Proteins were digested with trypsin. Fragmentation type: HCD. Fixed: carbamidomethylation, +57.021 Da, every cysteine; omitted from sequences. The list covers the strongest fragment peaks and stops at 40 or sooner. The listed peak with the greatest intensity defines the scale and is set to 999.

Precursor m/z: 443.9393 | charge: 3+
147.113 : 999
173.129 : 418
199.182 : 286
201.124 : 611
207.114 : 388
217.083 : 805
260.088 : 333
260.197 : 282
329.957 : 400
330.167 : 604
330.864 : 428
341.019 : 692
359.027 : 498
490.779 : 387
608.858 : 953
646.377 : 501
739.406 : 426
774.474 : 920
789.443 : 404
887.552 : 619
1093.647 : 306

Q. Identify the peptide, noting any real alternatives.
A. ISEIIKDISALK
Estimated confidence: 99%

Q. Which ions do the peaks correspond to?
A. 147.113 [y1], 173.129 [a2], 201.124 [b2], 217.083 [SE internal], 260.197 [y2], 330.167 [b3], 608.858 [y11++], 646.377 [y6], 774.474 [y7], 887.552 [y8]

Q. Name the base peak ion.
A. The signal at m/z 147.113 corresponds to y1, namely the last residue (K), charge 1+.

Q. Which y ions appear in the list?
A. y1, y2, y6, y7, y8 and y11.

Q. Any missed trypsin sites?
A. After K6; 1 in total.